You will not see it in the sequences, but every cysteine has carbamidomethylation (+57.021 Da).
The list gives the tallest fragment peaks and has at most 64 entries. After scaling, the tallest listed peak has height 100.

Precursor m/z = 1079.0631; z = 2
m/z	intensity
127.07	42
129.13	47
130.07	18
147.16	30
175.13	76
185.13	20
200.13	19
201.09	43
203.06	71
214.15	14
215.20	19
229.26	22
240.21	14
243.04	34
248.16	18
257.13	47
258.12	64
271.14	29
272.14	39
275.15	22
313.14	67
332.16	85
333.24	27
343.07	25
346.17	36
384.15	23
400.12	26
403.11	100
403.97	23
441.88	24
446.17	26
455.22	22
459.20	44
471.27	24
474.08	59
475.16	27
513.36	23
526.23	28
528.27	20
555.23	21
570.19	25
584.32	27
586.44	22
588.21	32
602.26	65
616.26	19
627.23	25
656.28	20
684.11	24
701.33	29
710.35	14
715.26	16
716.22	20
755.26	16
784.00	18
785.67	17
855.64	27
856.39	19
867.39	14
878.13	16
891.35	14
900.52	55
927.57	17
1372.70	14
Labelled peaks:
147.16	y1
275.15	y2
346.17	y3
459.20	y4
588.21	y5
701.33	y6
900.52	y8
878.13	y16²⁺
203.06	b2
332.16	b3
403.11	b4
474.08	b5
602.26	b6
715.26	b7
129.13	y1-H2O
257.13	y2-H2O
185.13	b2-H2O
584.32	b6-H2O
175.13	a2
446.17	a5
403.97	b4+i
Top candidate: AMEAAQLADDLKAQLELAQK (prob. 0.99)
PTMs: none
Precursor error: -1.4 ppm
Matched intensity: 47%
Backbone bonds with an ion: 13 of 19
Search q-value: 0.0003
Order not shown by the fragments: A1-M2, A8-K12, A13-Q14

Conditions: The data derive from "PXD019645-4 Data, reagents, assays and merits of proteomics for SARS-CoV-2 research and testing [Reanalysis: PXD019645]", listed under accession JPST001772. Digestion was done with trypsin. Mass spectrometer used: Orbitrap Fusion Lumos. Fragment masses are of low resolution, good to about 0.5 m/z.